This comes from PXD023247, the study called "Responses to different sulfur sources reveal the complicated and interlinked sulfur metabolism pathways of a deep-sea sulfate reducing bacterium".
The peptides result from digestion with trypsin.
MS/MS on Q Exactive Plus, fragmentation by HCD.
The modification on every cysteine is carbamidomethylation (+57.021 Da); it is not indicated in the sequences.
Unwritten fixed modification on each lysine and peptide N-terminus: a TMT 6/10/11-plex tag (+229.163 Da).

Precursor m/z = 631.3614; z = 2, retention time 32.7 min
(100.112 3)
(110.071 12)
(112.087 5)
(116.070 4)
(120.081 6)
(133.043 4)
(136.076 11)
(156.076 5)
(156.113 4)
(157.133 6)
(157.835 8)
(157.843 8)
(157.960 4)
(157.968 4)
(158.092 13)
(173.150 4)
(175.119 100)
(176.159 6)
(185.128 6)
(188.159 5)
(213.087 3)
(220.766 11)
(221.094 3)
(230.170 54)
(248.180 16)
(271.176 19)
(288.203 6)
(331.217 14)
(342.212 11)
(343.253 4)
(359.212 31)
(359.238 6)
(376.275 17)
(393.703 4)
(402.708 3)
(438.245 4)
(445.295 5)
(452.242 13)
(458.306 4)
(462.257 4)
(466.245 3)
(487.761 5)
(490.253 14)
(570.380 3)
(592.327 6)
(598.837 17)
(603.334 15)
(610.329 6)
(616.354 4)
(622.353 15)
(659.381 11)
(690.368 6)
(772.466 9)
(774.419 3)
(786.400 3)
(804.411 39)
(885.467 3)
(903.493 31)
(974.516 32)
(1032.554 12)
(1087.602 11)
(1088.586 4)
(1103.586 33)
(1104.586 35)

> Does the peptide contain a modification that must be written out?
The answer is no.

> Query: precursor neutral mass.
In daltons, 1260.708, from (m/z − 1.00728) × 2.

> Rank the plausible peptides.
EMLSNVAIR
Certainty: very strong
Also possible: none

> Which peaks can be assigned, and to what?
{"imm(R-NH3)": 112.087, "int AI-CO": 157.133, "y1-NH3": 158.092, "y1": 175.119, "int AI": 185.128, "intact tag": 230.170, "y2-NH3": 271.176, "y2": 288.203, "a1": 331.217, "y3-NH3": 342.212, "b1": 359.212, "y3": 359.238, "y4": 458.306, "a2": 462.257, "b2": 490.253, "b3": 603.334, "precursor-H2O++": 622.353, "y6": 659.381, "b4": 690.368, "y7": 772.466, "b5-H2O": 786.400, "b5": 804.411, "b6-H2O": 885.467, "b7": 974.516, "b8": 1087.602}